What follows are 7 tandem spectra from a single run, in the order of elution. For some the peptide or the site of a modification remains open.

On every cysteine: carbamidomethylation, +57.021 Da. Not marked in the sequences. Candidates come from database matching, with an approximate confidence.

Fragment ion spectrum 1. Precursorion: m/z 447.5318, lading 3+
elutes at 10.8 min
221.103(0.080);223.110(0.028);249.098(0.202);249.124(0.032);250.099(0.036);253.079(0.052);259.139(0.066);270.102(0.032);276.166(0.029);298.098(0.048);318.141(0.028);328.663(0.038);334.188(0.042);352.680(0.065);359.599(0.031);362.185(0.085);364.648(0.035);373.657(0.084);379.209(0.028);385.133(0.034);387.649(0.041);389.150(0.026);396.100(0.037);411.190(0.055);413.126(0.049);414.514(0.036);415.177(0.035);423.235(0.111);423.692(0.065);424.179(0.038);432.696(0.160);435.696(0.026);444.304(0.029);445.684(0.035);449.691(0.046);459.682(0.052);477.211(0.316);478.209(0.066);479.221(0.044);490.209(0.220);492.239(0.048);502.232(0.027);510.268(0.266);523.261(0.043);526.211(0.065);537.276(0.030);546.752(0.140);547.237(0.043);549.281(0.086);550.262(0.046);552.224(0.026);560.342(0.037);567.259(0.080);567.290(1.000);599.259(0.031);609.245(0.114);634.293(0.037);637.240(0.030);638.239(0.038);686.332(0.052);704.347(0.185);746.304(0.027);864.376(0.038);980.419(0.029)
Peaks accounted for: y2 +TR = 276.166, y3 +F = 423.235, y4 +S = 510.268, y5 +G = 567.290, y6 +H = 704.347, y6++ = 352.680, y7 +C = 864.376, y7++ = 432.696, y8++ +D = 490.209, y9++ +L = 546.752, b2 +(-18.01)-EH = 249.098, b3 +L = 362.185, b4 +D = 477.211, b5 +C = 637.240, b6++ +H = 387.649, b8++ +GS = 459.682, y2-NH3 = 259.139, y5-H2O = 549.281, y5-NH3 = 550.262, y6-H2O = 686.332, y7-H2O++ = 423.692, y7-NH3++ = 424.179, a2 = 221.103, a3 = 334.188, a5 = 609.245, internal-FT = 249.124, internal-CH-CO = 270.102, internal-CH = 298.098, internal-LDC = 389.150, internal-DCH = 413.126, internal-HLDC = 526.211
Proposed sequence: (-18.01)-EHLDCHGSFTR (0.75); or none of these (0.25)

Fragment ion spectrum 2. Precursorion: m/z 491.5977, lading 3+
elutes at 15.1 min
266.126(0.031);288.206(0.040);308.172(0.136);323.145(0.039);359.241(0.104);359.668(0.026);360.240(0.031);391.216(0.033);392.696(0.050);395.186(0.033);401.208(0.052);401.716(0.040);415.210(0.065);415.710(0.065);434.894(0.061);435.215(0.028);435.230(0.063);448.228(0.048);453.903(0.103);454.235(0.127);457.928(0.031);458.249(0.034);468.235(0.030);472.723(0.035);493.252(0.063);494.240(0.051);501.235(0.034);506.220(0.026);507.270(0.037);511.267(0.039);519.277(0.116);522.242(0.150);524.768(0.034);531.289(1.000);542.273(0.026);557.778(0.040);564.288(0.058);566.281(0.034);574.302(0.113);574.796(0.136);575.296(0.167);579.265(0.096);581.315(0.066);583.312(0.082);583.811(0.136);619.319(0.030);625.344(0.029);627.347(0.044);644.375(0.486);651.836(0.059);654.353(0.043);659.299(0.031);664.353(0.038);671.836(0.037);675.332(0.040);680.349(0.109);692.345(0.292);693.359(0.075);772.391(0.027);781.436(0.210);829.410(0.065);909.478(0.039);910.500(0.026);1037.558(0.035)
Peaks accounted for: y2 +LR = 288.206, y3 +A = 359.241, y5 +GD = 531.289, y6 +I = 644.375, y7 +H = 781.436, y7++ = 391.216, y8 +Q = 909.478, y10 +GA = 1037.558, y10++ = 519.277, y11++ +Q = 583.312, y12++ +H = 651.836, y12+++ = 434.894, y13++ +G = 680.349, y13+++ = 453.903, b3 +IGH = 308.172, b5 +QG = 493.252, b6 +A = 564.288, b7 +Q = 692.345, b8 +H = 829.410, b8++ = 415.210, b11++ +IGD = 557.778, y6-NH3 = 627.347, y11-H2O++ = 574.302, y11-NH3++ = 574.796, y13-NH3++ = 671.836, b7-NH3 = 675.332, a7 = 664.353, internal-HQ = 266.126, internal-GHQ = 323.145, b8++ isotope = 415.710, y12+++ isotope = 435.230, y13+++ isotope = 454.235, y11-NH3++ isotope = 575.296
Proposed sequence: IGHQGAQHIGDALR (0.99)
Molecular formula: C62H101N23O19; Explained intensity: 74%

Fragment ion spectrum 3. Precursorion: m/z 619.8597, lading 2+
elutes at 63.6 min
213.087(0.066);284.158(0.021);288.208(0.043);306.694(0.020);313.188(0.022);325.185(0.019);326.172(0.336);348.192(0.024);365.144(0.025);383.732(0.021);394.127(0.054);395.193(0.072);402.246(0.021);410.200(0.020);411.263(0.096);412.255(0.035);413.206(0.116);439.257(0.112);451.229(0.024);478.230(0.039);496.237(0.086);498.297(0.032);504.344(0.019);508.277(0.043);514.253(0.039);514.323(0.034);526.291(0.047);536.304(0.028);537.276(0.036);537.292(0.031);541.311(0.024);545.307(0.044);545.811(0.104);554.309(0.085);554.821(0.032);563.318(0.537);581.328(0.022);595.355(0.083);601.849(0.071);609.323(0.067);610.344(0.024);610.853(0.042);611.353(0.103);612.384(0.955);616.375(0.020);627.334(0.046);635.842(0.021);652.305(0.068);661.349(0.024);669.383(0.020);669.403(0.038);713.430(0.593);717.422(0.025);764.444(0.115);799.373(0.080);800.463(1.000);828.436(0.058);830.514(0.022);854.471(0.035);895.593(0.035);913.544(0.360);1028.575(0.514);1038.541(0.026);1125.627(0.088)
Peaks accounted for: none made
Proposed sequence: no peptide assigned

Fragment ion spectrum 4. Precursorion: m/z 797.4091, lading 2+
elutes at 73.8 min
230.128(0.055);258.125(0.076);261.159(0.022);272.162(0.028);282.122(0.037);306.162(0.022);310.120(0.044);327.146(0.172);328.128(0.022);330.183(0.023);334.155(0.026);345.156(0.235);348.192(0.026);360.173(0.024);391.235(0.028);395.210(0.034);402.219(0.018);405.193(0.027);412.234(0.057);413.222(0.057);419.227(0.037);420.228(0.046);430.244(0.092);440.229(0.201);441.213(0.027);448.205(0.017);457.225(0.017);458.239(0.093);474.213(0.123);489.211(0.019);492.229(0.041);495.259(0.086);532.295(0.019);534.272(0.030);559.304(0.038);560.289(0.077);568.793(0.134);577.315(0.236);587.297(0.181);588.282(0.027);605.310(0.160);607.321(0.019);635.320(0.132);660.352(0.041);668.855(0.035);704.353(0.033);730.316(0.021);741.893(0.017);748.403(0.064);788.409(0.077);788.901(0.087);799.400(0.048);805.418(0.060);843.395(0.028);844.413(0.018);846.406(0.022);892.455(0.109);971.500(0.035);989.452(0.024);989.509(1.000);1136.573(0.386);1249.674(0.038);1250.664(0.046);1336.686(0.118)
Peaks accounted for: y3 +CLK = 420.228, y5 +SQ = 635.320, y6 +I = 748.403, y7 +G = 805.418, y9 +P(+15.99)A = 989.509, y9++ = 495.259, y10 +F = 1136.573, y10++ = 568.793, y11 +I = 1249.674, y12 +S = 1336.686, y12++ = 668.855, b2 +WA = 258.125, b3 +S = 345.156, b4 +I = 458.239, b5 +F = 605.310, b8 +P(+15.99)AG = 846.406, y3-H2O = 402.219, y9-H2O = 971.500, b3-H2O = 327.146, b4-H2O = 440.229, b5-H2O = 587.297, a2 = 230.128, a4 = 430.244, a5 = 577.315, precursor-H2O++ = 788.409, precursor-NH3++ = 788.901, internal-IF = 261.159, internal-ASI = 272.162, internal-SIF-H2O = 330.183, internal-SIF = 348.192, internal-ASIF = 419.227, internal-ISQC = 489.211
Proposed sequence: WASIFP(+15.99)AGISQCLK (0.40); or none of these (0.60)

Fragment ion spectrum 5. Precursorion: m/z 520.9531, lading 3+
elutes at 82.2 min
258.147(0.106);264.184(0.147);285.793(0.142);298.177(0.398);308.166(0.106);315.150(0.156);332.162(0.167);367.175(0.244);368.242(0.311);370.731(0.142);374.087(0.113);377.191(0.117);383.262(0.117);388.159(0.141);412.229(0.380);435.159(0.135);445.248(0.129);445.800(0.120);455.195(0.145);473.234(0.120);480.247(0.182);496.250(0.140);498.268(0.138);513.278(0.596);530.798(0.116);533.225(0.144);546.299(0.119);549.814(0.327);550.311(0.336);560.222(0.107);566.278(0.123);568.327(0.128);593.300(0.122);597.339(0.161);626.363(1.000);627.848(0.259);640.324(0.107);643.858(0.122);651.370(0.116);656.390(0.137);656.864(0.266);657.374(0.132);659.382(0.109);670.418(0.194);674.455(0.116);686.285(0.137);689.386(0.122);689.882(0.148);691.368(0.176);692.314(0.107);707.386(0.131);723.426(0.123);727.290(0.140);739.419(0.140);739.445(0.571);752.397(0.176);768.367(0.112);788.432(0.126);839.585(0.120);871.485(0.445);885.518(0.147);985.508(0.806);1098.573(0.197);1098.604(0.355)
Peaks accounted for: y3 +HQK = 412.229, y4 +T = 513.278, y5 +I = 626.363, y6 +L = 739.445, y8 +N(+0.98)M = 985.508, y9 +L = 1098.604, y11++ +TL = 656.864, y12++ +T = 707.386, b6 = 691.368, y2-NH3 = 258.147, y4-NH3 = 496.250, y10-H2O++ = 597.339, b3-H2O = 332.162, b4-H2O = 445.248
Proposed sequence: FTTLLN(+0.98)MLITHQK (0.98)
Molecular formula: C71H117N17O20S; Explained intensity: 38%

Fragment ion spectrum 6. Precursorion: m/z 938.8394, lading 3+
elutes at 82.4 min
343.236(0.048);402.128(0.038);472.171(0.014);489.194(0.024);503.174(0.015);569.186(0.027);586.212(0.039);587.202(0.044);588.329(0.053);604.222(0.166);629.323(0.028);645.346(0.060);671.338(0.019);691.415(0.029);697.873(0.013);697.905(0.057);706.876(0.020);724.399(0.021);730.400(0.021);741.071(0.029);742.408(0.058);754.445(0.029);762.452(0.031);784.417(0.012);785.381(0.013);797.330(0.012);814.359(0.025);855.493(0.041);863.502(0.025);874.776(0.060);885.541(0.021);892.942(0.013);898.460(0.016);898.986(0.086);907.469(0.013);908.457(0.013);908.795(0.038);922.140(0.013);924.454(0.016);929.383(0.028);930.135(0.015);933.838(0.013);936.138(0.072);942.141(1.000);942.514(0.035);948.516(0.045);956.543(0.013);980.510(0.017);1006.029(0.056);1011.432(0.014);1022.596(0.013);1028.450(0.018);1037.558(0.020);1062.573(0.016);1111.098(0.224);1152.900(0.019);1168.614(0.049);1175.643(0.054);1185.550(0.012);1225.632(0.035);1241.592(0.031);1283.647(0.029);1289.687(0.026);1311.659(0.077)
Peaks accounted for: none made
Proposed sequence: no confident match

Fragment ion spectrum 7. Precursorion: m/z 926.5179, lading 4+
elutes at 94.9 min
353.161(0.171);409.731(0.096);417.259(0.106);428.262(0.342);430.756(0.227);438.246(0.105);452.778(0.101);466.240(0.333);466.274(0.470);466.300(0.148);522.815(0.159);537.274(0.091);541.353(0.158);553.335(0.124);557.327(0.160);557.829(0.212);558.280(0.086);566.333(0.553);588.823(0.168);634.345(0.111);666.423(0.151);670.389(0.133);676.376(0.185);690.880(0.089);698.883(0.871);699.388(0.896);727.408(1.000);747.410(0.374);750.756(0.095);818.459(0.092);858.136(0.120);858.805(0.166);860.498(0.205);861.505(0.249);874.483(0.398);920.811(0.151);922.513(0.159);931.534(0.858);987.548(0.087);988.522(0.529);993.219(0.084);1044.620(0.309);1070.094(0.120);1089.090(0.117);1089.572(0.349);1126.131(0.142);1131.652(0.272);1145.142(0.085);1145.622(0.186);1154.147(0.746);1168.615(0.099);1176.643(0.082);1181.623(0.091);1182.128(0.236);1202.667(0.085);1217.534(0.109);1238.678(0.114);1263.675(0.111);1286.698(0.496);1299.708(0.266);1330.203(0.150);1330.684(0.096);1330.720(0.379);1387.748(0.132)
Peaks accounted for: none made
Proposed sequence: not identified

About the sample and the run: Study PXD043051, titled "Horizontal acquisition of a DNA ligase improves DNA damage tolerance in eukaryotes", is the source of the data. The sample under study is from Adineta vaga. Sample conditions: material: whole animal soluble protein extract. Protease used: trypsin. Analysis was carried out on timsTOF Pro.